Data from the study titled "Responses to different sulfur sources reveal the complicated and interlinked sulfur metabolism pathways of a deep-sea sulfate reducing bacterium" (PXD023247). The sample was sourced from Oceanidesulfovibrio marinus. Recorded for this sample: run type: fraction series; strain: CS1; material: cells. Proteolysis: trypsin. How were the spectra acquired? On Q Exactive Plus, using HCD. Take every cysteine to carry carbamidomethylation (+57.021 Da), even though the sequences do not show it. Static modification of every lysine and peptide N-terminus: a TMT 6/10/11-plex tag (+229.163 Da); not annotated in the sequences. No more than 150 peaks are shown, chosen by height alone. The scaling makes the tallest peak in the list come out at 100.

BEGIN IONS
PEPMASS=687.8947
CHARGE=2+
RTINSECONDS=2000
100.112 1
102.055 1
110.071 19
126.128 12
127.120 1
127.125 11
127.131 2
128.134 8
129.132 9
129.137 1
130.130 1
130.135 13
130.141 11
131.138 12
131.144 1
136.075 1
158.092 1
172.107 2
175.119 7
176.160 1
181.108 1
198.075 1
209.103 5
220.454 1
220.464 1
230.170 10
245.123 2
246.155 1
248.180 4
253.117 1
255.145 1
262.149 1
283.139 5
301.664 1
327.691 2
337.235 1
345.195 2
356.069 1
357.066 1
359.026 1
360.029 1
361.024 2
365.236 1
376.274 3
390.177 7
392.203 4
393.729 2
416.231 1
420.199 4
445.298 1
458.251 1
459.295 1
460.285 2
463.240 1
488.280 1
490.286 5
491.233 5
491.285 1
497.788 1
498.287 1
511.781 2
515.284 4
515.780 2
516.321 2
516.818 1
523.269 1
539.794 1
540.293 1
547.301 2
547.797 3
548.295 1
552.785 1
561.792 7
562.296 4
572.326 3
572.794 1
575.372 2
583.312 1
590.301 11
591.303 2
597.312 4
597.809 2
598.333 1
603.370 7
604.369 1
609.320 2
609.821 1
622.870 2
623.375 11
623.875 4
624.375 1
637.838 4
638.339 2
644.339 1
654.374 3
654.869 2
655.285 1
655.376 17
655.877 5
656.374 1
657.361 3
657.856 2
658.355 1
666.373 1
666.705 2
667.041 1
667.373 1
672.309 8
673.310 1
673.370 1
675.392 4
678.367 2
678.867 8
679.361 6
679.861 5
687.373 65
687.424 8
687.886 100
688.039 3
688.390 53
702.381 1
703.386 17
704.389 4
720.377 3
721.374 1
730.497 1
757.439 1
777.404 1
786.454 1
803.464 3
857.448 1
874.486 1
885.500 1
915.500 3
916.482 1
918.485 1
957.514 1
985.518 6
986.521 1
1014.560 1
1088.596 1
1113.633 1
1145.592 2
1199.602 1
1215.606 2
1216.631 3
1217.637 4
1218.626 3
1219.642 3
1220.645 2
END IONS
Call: GGLDTIEVVSR
P(correct): 0.90
PTMs: only the fixed ones; Chemical formula: C56[13C]4H104N15[15N]O20; Calculated mass: 1373.7717 Da; Precursor error: +2.3 ppm; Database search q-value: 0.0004; From protein: MobC family plasmid mobilization relaxosome protein (E8L03_11415, A0ABX6NFZ1); Protein positions: 75-85; Measured neutral mass: 1373.775 Da
Annotated peaks: y1 175.119; y2 262.149; y4 460.285; y7 803.464; y8 918.485; y10 1088.596; b4 572.326; b5 673.370; b6 786.454; b7 915.500; b8 1014.560; b9 1113.633; y1-NH3 158.092; y2-NH3 245.123; p++ 687.886; imm(E) 102.055; tag ion 230.170; tag reporter 126.128; tag reporter 127.120; tag reporter 127.125; tag reporter 127.131; tag reporter 128.134; tag reporter 129.132; tag reporter 129.137; tag reporter 130.130; tag reporter 130.135; tag reporter 130.141; tag reporter 131.138; tag reporter 131.144; p++ iso1 688.390